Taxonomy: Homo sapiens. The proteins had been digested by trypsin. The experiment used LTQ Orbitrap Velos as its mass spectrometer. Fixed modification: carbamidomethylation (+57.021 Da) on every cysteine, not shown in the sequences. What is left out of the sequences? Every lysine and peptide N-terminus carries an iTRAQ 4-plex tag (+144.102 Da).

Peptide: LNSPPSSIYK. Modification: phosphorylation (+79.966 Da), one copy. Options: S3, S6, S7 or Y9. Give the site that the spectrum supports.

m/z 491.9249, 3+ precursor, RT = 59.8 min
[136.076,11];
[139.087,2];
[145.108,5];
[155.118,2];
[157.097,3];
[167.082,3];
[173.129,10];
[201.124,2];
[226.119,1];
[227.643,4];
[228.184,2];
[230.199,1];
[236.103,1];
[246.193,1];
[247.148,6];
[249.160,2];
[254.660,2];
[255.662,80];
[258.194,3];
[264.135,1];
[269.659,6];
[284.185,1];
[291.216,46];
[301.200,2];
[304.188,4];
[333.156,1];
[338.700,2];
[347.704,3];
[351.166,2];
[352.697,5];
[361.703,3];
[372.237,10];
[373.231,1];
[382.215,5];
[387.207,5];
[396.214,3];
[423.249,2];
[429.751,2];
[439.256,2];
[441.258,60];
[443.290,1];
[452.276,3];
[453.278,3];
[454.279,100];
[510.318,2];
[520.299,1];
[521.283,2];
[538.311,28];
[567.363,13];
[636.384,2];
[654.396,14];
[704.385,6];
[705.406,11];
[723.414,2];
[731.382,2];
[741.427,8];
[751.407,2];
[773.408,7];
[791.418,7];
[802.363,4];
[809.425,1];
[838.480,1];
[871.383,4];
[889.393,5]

Localized to S3: LNS(ph)PPSSIYK. Take y5 at 741.427 and y6 at 838.480: this evidence fits S3 and not S6. Supporting ion data: y4 at 654.396, y5 at 741.427 and y6 at 838.480. Fit: S3, not S7. When tested against y2 at 454.279, y3 at 567.363 and y4 at 654.396, the placement at S3 holds and the placement at Y9 does not.

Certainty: high, 99%
Peaks accounted for:
immonium Y: 136.08
whole tag: 145.11
internal SI-CO: 173.13
internal SI: 201.12
y2++: 227.64
a1: 230.20
b1: 258.19
y3++: 284.19
y1: 291.22
b2: 372.24
b3-H3PO4: 441.26
y2: 454.28
b4-H3PO4: 538.31
y3: 567.36
y4-H2O: 636.38
y4: 654.40
y5-H2O: 723.41
y5: 741.43
b6-H2O: 802.36
b7-H3PO4: 809.43
y6: 838.48
b7-H2O: 889.39